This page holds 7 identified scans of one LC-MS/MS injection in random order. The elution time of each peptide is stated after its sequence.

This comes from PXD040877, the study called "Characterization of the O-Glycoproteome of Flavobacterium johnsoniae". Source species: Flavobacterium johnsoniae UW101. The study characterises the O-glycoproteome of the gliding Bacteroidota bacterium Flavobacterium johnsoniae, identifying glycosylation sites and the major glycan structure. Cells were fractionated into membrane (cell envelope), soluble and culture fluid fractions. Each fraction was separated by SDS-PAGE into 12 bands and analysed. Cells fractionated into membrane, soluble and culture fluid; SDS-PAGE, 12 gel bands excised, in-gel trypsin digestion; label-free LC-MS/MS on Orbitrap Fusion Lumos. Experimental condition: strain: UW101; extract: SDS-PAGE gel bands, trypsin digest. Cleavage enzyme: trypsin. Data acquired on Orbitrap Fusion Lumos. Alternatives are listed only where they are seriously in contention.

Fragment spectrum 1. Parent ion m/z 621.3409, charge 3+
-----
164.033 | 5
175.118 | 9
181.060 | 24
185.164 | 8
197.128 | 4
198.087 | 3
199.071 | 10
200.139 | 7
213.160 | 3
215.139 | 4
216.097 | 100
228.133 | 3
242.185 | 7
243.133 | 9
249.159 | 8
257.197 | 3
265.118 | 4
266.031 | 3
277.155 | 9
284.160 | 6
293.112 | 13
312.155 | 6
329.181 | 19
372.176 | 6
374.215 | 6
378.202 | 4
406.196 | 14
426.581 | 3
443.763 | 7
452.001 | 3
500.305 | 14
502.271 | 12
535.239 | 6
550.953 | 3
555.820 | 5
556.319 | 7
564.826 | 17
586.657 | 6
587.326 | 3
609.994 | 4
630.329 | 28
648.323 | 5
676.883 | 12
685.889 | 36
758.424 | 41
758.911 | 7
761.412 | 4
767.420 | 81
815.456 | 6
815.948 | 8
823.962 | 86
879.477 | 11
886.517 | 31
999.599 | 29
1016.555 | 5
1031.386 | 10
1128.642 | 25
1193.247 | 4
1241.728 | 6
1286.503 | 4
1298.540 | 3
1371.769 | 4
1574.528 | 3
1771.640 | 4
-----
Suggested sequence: SQLYEIELKKQQAQR
Confidence: near certain, 99%
Other contenders: none
Peak labels:
-----
164.033 | 5 = n/a
175.118 | 9 = y_1+
181.060 | 24 = n/a
185.164 | 8 = n/a
197.128 | 4 = n/a
198.087 | 3 = b_2-H2O+
199.071 | 10 = b_2-NH3+
200.139 | 7 = n/a
213.160 | 3 = n/a
215.139 | 4 = EI-CO internal
216.097 | 100 = b_2+
228.133 | 3 = n/a
242.185 | 7 = LK internal
243.133 | 9 = EI internal
249.159 | 8 = LY-CO internal
257.197 | 3 = KK internal
265.118 | 4 = YE-CO internal
266.031 | 3 = n/a
277.155 | 9 = LY internal
284.160 | 6 = n/a
293.112 | 13 = YE internal
312.155 | 6 = b_3-NH3+
329.181 | 19 = b_3+
372.176 | 6 = EIE internal
374.215 | 6 = y_3+
378.202 | 4 = n/a
406.196 | 14 = LYE internal
426.581 | 3 = n/a
443.763 | 7 = y_7++
452.001 | 3 = n/a
500.305 | 14 = y_8++
502.271 | 12 = y_4+
535.239 | 6 = YEIE internal
550.953 | 3 = n/a
555.820 | 5 = y_9-H2O++
556.319 | 7 = y_9-H2O++ iso1
564.826 | 17 = y_9++
586.657 | 6 = n/a
587.326 | 3 = n/a
609.994 | 4 = n/a
630.329 | 28 = y_5+
648.323 | 5 = n/a
676.883 | 12 = y_11-H2O++
685.889 | 36 = y_11++
758.424 | 41 = y_6+
758.911 | 7 = y_12-NH3++
761.412 | 4 = n/a
767.420 | 81 = y_12++
815.456 | 6 = y_13-NH3++
815.948 | 8 = n/a
823.962 | 86 = y_13++
879.477 | 11 = y_14-NH3++
886.517 | 31 = y_7+
999.599 | 29 = y_8+
1016.555 | 5 = n/a
1031.386 | 10 = n/a
1128.642 | 25 = y_9+
1193.247 | 4 = n/a
1241.728 | 6 = y_10+
1286.503 | 4 = n/a
1298.540 | 3 = n/a
1371.769 | 4 = n/a
1574.528 | 3 = n/a
1771.640 | 4 = n/a
-----
Eluted at 26.5 min

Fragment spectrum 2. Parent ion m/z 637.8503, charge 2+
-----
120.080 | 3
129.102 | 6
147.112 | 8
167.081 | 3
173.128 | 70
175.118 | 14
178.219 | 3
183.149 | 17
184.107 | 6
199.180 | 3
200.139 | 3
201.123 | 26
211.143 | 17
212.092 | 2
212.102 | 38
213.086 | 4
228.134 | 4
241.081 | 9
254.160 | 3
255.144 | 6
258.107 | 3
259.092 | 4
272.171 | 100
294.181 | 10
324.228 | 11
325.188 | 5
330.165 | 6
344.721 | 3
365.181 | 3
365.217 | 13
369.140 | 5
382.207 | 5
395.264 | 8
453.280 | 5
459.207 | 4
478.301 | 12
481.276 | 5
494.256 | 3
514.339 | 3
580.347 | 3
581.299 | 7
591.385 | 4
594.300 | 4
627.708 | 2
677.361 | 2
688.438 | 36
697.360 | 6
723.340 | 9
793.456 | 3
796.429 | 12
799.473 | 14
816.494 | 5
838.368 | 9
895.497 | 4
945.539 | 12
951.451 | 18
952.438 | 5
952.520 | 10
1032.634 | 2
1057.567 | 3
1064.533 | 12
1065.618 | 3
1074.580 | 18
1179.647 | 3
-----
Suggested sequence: SLEEQPIIAFK
Confidence: near certain, 99%
Other contenders: none
Peak labels:
-----
120.080 | 3 = imm(F)
129.102 | 6 = y_1-H2O+
147.112 | 8 = y_1+
167.081 | 3 = n/a
173.128 | 70 = a_2+
175.118 | 14 = n/a
178.219 | 3 = n/a
183.149 | 17 = n/a
184.107 | 6 = n/a
199.180 | 3 = n/a
200.139 | 3 = n/a
201.123 | 26 = b_2+
211.143 | 17 = n/a
212.092 | 2 = n/a
212.102 | 38 = n/a
213.086 | 4 = n/a
228.134 | 4 = n/a
241.081 | 9 = n/a
254.160 | 3 = n/a
255.144 | 6 = n/a
258.107 | 3 = n/a
259.092 | 4 = n/a
272.171 | 100 = n/a
294.181 | 10 = y_2+
324.228 | 11 = PII internal
325.188 | 5 = n/a
330.165 | 6 = b_3+
344.721 | 3 = y_6++
365.181 | 3 = n/a
365.217 | 13 = y_3+
369.140 | 5 = n/a
382.207 | 5 = n/a
395.264 | 8 = PIIA internal
453.280 | 5 = n/a
459.207 | 4 = b_4+
478.301 | 12 = y_4+
481.276 | 5 = n/a
494.256 | 3 = n/a
514.339 | 3 = n/a
580.347 | 3 = n/a
581.299 | 7 = n/a
591.385 | 4 = y_5+
594.300 | 4 = n/a
627.708 | 2 = n/a
677.361 | 2 = n/a
688.438 | 36 = y_6+
697.360 | 6 = n/a
723.340 | 9 = n/a
793.456 | 3 = n/a
796.429 | 12 = n/a
799.473 | 14 = y_7-NH3+
816.494 | 5 = y_7+
838.368 | 9 = n/a
895.497 | 4 = n/a
945.539 | 12 = y_8+
951.451 | 18 = n/a
952.438 | 5 = n/a
952.520 | 10 = n/a
1032.634 | 2 = n/a
1057.567 | 3 = n/a
1064.533 | 12 = n/a
1065.618 | 3 = n/a
1074.580 | 18 = y_9+
1179.647 | 3 = n/a
-----
Eluted at 39.8 min

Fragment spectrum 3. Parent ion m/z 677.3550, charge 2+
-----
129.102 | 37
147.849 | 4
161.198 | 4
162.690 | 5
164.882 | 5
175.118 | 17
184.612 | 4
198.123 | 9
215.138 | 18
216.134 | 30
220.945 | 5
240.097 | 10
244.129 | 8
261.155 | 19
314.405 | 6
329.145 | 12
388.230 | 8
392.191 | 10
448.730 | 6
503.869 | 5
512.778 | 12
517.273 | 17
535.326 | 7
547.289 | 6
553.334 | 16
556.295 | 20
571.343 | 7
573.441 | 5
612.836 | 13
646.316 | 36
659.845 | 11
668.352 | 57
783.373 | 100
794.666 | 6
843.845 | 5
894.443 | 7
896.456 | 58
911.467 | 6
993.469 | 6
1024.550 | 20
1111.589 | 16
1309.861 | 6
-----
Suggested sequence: ELSKLHEENVR
Confidence: near certain, 99%
Other contenders: none
Peak labels:
-----
129.102 | 37 = n/a
147.849 | 4 = n/a
161.198 | 4 = n/a
162.690 | 5 = n/a
164.882 | 5 = n/a
175.118 | 17 = y_1+
184.612 | 4 = n/a
198.123 | 9 = SK-H2O internal
215.138 | 18 = a_2+
216.134 | 30 = SK internal
220.945 | 5 = n/a
240.097 | 10 = n/a
244.129 | 8 = n/a
261.155 | 19 = n/a
314.405 | 6 = n/a
329.145 | 12 = n/a
388.230 | 8 = y_3+
392.191 | 10 = y_6++
448.730 | 6 = y_7++
503.869 | 5 = n/a
512.778 | 12 = y_8++
517.273 | 17 = y_4+
535.326 | 7 = n/a
547.289 | 6 = y_9-H2O++
553.334 | 16 = b_5-H2O+
556.295 | 20 = y_9++
571.343 | 7 = b_5+
573.441 | 5 = n/a
612.836 | 13 = y_10++
646.316 | 36 = y_5+
659.845 | 11 = n/a
668.352 | 57 = parent-H2O++
783.373 | 100 = y_6+
794.666 | 6 = n/a
843.845 | 5 = n/a
894.443 | 7 = n/a
896.456 | 58 = y_7+
911.467 | 6 = n/a
993.469 | 6 = n/a
1024.550 | 20 = y_8+
1111.589 | 16 = y_9+
1309.861 | 6 = n/a
-----
Eluted at 21.6 min

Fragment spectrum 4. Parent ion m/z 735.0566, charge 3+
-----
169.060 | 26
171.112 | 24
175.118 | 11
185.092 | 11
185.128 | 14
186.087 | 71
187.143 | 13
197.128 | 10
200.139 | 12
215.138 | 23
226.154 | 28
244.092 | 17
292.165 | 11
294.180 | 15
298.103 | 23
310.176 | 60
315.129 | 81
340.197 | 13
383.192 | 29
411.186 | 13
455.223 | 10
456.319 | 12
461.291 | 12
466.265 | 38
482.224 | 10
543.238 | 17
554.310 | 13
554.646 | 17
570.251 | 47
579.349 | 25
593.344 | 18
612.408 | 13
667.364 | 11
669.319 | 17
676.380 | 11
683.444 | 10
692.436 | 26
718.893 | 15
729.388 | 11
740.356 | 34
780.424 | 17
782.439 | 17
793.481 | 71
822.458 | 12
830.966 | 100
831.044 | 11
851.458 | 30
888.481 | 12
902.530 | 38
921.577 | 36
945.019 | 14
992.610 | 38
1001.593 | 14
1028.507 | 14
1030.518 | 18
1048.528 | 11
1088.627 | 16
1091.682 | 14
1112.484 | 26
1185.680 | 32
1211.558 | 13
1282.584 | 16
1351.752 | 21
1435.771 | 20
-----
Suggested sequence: ANELDPKNDDVAKTLLGVYK
Confidence: near certain, 99%
Other contenders: none
Peak labels:
-----
169.060 | 26 = b_2-NH3+
171.112 | 24 = VA internal
175.118 | 11 = n/a
185.092 | 11 = n/a
185.128 | 14 = n/a
186.087 | 71 = b_2+
187.143 | 13 = TL-CO internal
197.128 | 10 = TL-H2O internal
200.139 | 12 = AK internal
215.138 | 23 = TL internal
226.154 | 28 = PK internal
244.092 | 17 = NE internal
292.165 | 11 = y_2-H2O+
294.180 | 15 = n/a
298.103 | 23 = b_3-NH3+
310.176 | 60 = y_2+
315.129 | 81 = b_3+
340.197 | 13 = PKN internal
383.192 | 29 = n/a
411.186 | 13 = b_4-NH3+
455.223 | 10 = DPKN internal
456.319 | 12 = KTLL internal
461.291 | 12 = y_8++
466.265 | 38 = y_4+
482.224 | 10 = n/a
543.238 | 17 = b_5+
554.310 | 13 = n/a
554.646 | 17 = n/a
570.251 | 47 = PKNDD internal
579.349 | 25 = y_5+
593.344 | 18 = n/a
612.408 | 13 = n/a
667.364 | 11 = n/a
669.319 | 17 = PKNDDV internal
676.380 | 11 = n/a
683.444 | 10 = n/a
692.436 | 26 = y_6+
718.893 | 15 = n/a
729.388 | 11 = parent-NH3+++
740.356 | 34 = n/a
780.424 | 17 = n/a
782.439 | 17 = y_14++
793.481 | 71 = y_7+
822.458 | 12 = y_15-NH3++
830.966 | 100 = y_15++
831.044 | 11 = n/a
851.458 | 30 = n/a
888.481 | 12 = y_16++
902.530 | 38 = n/a
921.577 | 36 = y_8+
945.019 | 14 = y_17++
992.610 | 38 = y_9+
1001.593 | 14 = n/a
1028.507 | 14 = n/a
1030.518 | 18 = n/a
1048.528 | 11 = n/a
1088.627 | 16 = n/a
1091.682 | 14 = y_10+
1112.484 | 26 = b_10+
1185.680 | 32 = n/a
1211.558 | 13 = b_11+
1282.584 | 16 = b_12+
1351.752 | 21 = n/a
1435.771 | 20 = y_13+
-----
Apparently also in the isolation window: LATPSVGGTINIVTK [z=2] - 185.128: b_2+ | 902.530: y_9+ | 1001.593: y_10+ | 1088.627: y_11+ | 1185.680: y_12+
Eluted at 39.4 min

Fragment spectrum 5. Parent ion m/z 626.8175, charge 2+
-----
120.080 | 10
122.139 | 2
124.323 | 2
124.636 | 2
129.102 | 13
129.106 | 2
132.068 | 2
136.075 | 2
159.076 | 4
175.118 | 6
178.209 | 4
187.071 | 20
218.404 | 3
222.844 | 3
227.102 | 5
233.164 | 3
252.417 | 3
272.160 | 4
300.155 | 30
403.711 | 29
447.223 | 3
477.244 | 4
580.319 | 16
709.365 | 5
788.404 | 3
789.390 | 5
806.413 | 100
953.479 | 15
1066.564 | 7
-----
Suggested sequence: GELFPEYKNR
Confidence: near certain, 99%
Other contenders: none
Peak labels:
-----
120.080 | 10 = imm(F)
122.139 | 2 = n/a
124.323 | 2 = n/a
124.636 | 2 = n/a
129.102 | 13 = n/a
129.106 | 2 = n/a
132.068 | 2 = n/a
136.075 | 2 = imm(Y)
159.076 | 4 = a_2+
175.118 | 6 = y_1+
178.209 | 4 = n/a
187.071 | 20 = b_2+
218.404 | 3 = n/a
222.844 | 3 = n/a
227.102 | 5 = PE internal
233.164 | 3 = n/a
252.417 | 3 = n/a
272.160 | 4 = a_3+
300.155 | 30 = b_3+
403.711 | 29 = y_6++
447.223 | 3 = b_4+
477.244 | 4 = y_7++
580.319 | 16 = y_4+
709.365 | 5 = y_5+
788.404 | 3 = y_6-H2O+
789.390 | 5 = y_6-NH3+
806.413 | 100 = y_6+
953.479 | 15 = y_7+
1066.564 | 7 = y_8+
-----
Eluted at 28.5 min

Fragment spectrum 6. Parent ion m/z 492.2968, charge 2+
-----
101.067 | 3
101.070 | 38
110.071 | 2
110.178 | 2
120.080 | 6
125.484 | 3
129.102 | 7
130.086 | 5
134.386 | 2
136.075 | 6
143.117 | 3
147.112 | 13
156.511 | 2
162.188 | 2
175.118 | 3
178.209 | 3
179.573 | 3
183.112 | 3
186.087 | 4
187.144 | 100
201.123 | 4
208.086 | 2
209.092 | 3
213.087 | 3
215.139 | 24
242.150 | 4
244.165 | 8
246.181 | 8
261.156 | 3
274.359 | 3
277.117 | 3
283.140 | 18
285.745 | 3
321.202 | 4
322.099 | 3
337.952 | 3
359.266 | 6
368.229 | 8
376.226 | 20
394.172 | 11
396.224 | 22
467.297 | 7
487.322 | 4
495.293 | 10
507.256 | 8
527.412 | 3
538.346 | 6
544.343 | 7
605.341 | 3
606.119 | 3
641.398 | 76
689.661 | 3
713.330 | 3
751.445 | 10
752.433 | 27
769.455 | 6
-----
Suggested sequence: TLQPGQLVK
Confidence: near certain, 99%
Other contenders: none
Peak labels:
-----
101.067 | 3 = n/a
101.070 | 38 = imm(Q)
110.071 | 2 = n/a
110.178 | 2 = n/a
120.080 | 6 = n/a
125.484 | 3 = n/a
129.102 | 7 = y_1-H2O+
130.086 | 5 = y_1-NH3+
134.386 | 2 = n/a
136.075 | 6 = n/a
143.117 | 3 = n/a
147.112 | 13 = y_1+
156.511 | 2 = n/a
162.188 | 2 = n/a
175.118 | 3 = n/a
178.209 | 3 = n/a
179.573 | 3 = n/a
183.112 | 3 = n/a
186.087 | 4 = GQ internal
187.144 | 100 = a_2+
201.123 | 4 = n/a
208.086 | 2 = n/a
209.092 | 3 = n/a
213.087 | 3 = n/a
215.139 | 24 = b_2+
242.150 | 4 = LQ internal
244.165 | 8 = y_4++
246.181 | 8 = y_2+
261.156 | 3 = n/a
274.359 | 3 = n/a
277.117 | 3 = n/a
283.140 | 18 = QPG internal
285.745 | 3 = n/a
321.202 | 4 = y_6++
322.099 | 3 = n/a
337.952 | 3 = n/a
359.266 | 6 = y_3+
368.229 | 8 = n/a
376.226 | 20 = n/a
394.172 | 11 = n/a
396.224 | 22 = LQPG internal
467.297 | 7 = n/a
487.322 | 4 = y_4+
495.293 | 10 = PGQLV internal
507.256 | 8 = n/a
527.412 | 3 = n/a
538.346 | 6 = n/a
544.343 | 7 = y_5+
605.341 | 3 = n/a
606.119 | 3 = n/a
641.398 | 76 = y_6+
689.661 | 3 = n/a
713.330 | 3 = n/a
751.445 | 10 = n/a
752.433 | 27 = y_7-NH3+
769.455 | 6 = y_7+
-----
Eluted at 29.5 min

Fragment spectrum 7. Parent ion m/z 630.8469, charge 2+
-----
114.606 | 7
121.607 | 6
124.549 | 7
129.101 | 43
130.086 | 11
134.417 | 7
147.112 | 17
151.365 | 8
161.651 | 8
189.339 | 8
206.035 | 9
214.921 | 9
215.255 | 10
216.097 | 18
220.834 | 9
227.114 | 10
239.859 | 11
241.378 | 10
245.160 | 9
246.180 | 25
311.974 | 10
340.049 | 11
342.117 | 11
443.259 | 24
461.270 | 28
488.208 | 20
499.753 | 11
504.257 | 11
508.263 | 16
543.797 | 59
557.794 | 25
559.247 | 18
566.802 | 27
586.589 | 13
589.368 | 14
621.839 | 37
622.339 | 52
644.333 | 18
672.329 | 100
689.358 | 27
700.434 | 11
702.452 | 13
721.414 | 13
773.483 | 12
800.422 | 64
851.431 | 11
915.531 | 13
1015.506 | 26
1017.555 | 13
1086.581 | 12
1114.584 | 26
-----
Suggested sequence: SRDEAIKSQVK
Confidence: near certain, 99%
Other contenders: none
Peak labels:
-----
114.606 | 7 = n/a
121.607 | 6 = n/a
124.549 | 7 = n/a
129.101 | 43 = y_1-H2O+
130.086 | 11 = y_1-NH3+
134.417 | 7 = n/a
147.112 | 17 = y_1+
151.365 | 8 = n/a
161.651 | 8 = n/a
189.339 | 8 = n/a
206.035 | 9 = n/a
214.921 | 9 = n/a
215.255 | 10 = n/a
216.097 | 18 = SQ internal
220.834 | 9 = n/a
227.114 | 10 = b_2-NH3+
239.859 | 11 = n/a
241.378 | 10 = n/a
245.160 | 9 = n/a
246.180 | 25 = y_2+
311.974 | 10 = n/a
340.049 | 11 = n/a
342.117 | 11 = n/a
443.259 | 24 = y_4-H2O+
461.270 | 28 = y_4+
488.208 | 20 = b_4+
499.753 | 11 = b_9-NH3++
504.257 | 11 = n/a
508.263 | 16 = b_9++
543.797 | 59 = n/a
557.794 | 25 = b_10++
559.247 | 18 = b_5+
566.802 | 27 = n/a
586.589 | 13 = n/a
589.368 | 14 = y_5+
621.839 | 37 = parent-H2O++
622.339 | 52 = parent-NH3++
644.333 | 18 = a_6+
672.329 | 100 = b_6+
689.358 | 27 = n/a
700.434 | 11 = n/a
702.452 | 13 = y_6+
721.414 | 13 = n/a
773.483 | 12 = y_7+
800.422 | 64 = b_7+
851.431 | 11 = n/a
915.531 | 13 = n/a
1015.506 | 26 = b_9+
1017.555 | 13 = y_9+
1086.581 | 12 = a_10+
1114.584 | 26 = b_10+
-----
Eluted at 18.6 min